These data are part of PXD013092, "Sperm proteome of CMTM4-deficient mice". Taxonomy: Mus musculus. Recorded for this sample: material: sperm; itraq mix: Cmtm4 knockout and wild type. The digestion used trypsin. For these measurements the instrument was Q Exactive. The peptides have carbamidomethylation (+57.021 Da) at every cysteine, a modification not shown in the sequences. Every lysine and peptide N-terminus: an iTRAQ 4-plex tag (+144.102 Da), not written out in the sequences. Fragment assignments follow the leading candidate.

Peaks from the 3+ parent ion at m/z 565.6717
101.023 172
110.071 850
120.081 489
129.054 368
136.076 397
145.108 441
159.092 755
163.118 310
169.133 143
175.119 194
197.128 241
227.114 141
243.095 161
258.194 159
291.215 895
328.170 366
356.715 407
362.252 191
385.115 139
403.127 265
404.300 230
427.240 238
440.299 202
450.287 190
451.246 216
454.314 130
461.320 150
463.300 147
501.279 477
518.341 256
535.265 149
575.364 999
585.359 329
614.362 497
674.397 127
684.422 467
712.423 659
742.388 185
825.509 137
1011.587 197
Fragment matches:
575.364 → y5
291.215 → y1
110.071 → imm H
159.092 → imm W
712.423 → y6
684.422 → b5
145.108 → whole tag
356.715 → y6^2+
328.170 → int PVM
585.359 → b4
518.341 → y4
197.128 → int PV
427.240 → int PVMV
404.300 → y2
1011.587 → y8
258.194 → b1
461.320 → y3
169.133 → int PV-CO
825.509 → y7
454.314 → b3
Candidates, best first:
1. LPVMVWIHGGGLK: 99%
PTMs: only the fixed ones; Molecular formula: C75[13C]6H131N19[15N]2O16S; Theoretical neutral mass: 1693.9945 Da; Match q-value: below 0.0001; Protein match: Carboxylesterase 1F (Ces1f, Q91WU0); Taxon: Mus musculus; Observed mass: 1693.993 Da